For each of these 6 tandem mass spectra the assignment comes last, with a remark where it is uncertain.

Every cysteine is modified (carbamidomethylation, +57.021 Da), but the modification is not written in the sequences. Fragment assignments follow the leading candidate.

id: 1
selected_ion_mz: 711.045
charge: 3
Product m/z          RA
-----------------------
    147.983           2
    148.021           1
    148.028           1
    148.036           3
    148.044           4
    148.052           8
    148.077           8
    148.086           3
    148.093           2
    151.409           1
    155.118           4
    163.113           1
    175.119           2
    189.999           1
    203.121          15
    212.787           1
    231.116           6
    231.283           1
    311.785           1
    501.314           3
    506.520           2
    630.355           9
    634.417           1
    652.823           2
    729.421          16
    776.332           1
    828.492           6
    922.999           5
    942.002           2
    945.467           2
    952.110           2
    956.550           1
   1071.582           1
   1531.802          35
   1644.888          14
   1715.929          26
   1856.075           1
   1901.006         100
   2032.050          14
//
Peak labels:
1901.01 y17
1531.80 y13
1715.93 y15
729.42 y6
203.12 a2
2032.05 y18
1644.89 y14
630.36 y5
231.12 b2
828.49 y7
501.31 y4
175.12 y1
942.00 y17-H2O^2+
956.55 y8
1071.58 y9
Best hit: VMGQALPELVDQVVEVVQR + a sodium ion in place of a proton (+21.982 Da) (site open)
Estimated confidence: 90%

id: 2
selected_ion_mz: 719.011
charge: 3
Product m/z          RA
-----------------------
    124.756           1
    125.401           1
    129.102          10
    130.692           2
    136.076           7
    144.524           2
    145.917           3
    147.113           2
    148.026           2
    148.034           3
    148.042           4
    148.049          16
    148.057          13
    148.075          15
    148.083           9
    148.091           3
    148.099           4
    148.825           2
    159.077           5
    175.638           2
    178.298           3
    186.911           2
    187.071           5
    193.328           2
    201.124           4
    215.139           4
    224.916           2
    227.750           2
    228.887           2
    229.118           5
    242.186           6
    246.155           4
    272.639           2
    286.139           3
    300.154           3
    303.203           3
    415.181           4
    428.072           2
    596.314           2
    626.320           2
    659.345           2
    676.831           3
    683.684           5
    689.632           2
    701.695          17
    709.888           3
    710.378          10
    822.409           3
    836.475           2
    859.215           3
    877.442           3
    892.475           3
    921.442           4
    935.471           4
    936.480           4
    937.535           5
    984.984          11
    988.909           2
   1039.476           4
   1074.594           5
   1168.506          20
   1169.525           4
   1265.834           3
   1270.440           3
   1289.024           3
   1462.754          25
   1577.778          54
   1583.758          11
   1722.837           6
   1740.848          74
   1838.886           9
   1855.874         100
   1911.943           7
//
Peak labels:
1855.87 y17
1740.85 y16
1577.78 y15
1462.75 y14
984.98 y18^2+
129.10 y1-H2O
136.08 immonium Y
1722.84 y16-H2O
187.07 b2
229.12 DI internal
937.54 y9
159.08 a2
1074.59 y10
201.12 DI-CO internal
415.18 b4
300.15 b3
303.20 y3
147.11 y1
Best hit: ADIDYN(deam)TSEAHTTYGVIGVK
Estimated confidence: 95%
Calculated monoisotopic mass: 2154.0117 Da; Share of listed intensity explained: 56%; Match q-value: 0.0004

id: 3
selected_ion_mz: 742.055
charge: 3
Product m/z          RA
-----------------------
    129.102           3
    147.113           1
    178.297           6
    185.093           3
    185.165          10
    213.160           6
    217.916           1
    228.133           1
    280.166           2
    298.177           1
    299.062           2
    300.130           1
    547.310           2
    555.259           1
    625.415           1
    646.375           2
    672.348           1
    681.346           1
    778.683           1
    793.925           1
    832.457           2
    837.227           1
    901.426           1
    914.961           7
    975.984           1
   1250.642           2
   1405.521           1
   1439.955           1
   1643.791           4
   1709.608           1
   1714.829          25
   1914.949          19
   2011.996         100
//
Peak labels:
2012.00 y18
1714.83 y15
1914.95 y17
185.17 a2
213.16 b2
1643.79 y14
129.10 y1-H2O
185.09 PS internal
832.46 y7
547.31 y5
646.38 y6
280.17 IPS-H2O internal
1250.64 y11
147.11 y1
681.35 y12-H2O^2+
298.18 IPS internal
Best hit: VIPSIAYTEPEVAWVGLTEK + a sodium ion in place of a proton (+21.982 Da) (site open)
Estimated confidence: 40%

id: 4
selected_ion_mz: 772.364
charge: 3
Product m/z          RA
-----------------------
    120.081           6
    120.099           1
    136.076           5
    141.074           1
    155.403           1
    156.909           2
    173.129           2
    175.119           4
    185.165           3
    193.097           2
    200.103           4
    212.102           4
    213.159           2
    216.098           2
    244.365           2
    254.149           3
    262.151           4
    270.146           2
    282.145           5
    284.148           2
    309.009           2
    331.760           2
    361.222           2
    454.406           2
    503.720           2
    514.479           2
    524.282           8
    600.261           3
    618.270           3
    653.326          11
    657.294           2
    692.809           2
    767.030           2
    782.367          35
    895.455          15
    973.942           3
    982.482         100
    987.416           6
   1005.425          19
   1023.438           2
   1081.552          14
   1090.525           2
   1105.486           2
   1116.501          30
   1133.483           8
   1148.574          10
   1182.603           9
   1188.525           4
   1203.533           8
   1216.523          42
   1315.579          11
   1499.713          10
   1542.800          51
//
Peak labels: none
Best hit: no peptide assigned

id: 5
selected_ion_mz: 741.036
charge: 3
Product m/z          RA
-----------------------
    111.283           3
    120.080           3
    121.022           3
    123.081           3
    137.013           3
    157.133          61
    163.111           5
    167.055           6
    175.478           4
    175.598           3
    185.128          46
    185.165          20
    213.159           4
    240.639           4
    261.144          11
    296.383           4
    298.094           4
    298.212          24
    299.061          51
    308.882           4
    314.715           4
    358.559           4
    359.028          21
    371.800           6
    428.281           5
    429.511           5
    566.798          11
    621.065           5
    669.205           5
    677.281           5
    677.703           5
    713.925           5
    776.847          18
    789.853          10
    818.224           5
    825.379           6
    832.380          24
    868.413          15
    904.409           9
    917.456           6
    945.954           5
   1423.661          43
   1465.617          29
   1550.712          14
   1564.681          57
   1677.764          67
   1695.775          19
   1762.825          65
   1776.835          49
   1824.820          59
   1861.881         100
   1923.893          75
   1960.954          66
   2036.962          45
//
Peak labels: none
Best hit: unidentified

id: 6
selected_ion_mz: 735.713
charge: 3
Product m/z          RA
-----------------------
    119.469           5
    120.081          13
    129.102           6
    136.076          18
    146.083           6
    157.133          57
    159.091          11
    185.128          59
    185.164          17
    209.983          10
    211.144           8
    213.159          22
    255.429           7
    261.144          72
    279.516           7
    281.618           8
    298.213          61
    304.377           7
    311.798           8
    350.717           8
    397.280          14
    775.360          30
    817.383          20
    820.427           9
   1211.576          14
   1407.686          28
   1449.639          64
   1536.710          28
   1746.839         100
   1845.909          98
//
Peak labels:
1746.84 b16
1845.91 b17
261.14 y2
298.21 b3
185.13 b2
157.13 a2
1407.69 b13
1536.71 b14
213.16 LV internal
185.16 LV-CO internal
1211.58 y10
397.28 b4
120.08 immonium F
211.14 PL internal
Best hit: AILVESGQPVEFDEPLVVIE with a sodium ion in place of a proton (+21.982 Da) (unlocalised)
Estimated confidence: 40%

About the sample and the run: Digest: trypsin. Acquisition was done on Orbitrap Fusion Lumos. Fragments with a clear isotope pattern were recalculated as singly charged ions.